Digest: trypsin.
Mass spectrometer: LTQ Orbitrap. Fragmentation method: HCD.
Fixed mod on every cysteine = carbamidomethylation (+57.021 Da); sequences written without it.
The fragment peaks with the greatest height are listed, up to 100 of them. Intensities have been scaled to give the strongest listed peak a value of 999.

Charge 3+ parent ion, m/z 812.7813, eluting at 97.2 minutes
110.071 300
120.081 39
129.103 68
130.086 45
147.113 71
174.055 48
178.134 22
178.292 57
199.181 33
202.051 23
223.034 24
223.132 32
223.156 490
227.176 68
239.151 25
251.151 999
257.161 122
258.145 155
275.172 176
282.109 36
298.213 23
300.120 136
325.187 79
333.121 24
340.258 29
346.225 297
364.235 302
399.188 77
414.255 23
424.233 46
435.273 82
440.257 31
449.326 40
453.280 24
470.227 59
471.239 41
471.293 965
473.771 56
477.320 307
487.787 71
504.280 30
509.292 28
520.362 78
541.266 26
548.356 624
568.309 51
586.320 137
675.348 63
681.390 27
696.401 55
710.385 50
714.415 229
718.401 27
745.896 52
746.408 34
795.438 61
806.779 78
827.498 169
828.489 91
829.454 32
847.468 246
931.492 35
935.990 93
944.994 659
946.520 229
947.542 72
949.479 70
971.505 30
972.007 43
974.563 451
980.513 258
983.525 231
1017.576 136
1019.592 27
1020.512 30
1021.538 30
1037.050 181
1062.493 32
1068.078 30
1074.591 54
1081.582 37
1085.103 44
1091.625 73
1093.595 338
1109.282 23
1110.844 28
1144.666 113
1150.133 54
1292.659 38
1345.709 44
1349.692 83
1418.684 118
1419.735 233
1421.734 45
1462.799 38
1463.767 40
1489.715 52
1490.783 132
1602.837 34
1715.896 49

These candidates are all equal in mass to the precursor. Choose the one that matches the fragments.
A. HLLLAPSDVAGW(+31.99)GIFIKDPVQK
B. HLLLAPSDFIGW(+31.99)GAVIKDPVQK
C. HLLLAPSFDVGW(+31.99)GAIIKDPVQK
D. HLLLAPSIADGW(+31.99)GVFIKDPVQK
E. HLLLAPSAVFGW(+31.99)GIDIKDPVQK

Answer: A (HLLLAPSDVAGW(+31.99)GIFIKDPVQK). Matched b and y ion counts: 35 for A, 21 for B, 19 for C, 20 for D and 18 for E.

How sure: 0.90
Annotation: b2 251.15 | y4 471.29 | y17++ 944.99 | b5 548.36 | a2 223.16 | y8 974.56 | y20++ 1093.60 | b4 477.32 | b3 364.24 | imm. H 110.07 | b3-H2O 346.23 | y18++ 980.51 | b8 847.47 | b18++ 983.53 | b9 946.52 | y6 714.42 | y19++ 1037.05 | y2 275.17 | y7 827.50 | y2-NH3 258.15 | y5 586.32 | b10 1017.58 | internal-PSD 300.12 | y13 1490.78 | y2-H2O 257.16 | y10 1144.67 | y17-H2O++ 935.99 | b13 1349.69 | internal-PVQ 325.19 | a5 520.36 | parent-H2O+++ 806.78 | internal-PSDV 399.19 | y8++ 487.79 | y1 147.11 | y1-H2O 129.10 | internal-LL 227.18 | b13++ 675.35 | y14++ 795.44 | internal-PSDVA 470.23 | b9++ 473.77 | y6-H2O 696.40 | b11 1074.59 | y21++ 1150.13 | y13++ 745.90 | y5-H2O 568.31 | y12++ 710.39 | b8++ 424.23 | y1-NH3 130.09 | y11-NH3 1345.71 | y18-NH3++ 972.01 | a4 449.33 | imm. F 120.08 | b12 1292.66 | b20++ 1081.58 | internal-PSD-H2O 282.11 | internal-LL-CO 199.18 | b8-H2O 829.45 | y18-H2O++ 971.51 | internal-FIKD 504.28 | internal-LLL 340.26 | b10++ 509.29 | y4-H2O 453.28 | internal-GW(+31.99)G 333.12 | y7++ 414.26 | internal-LLA 298.21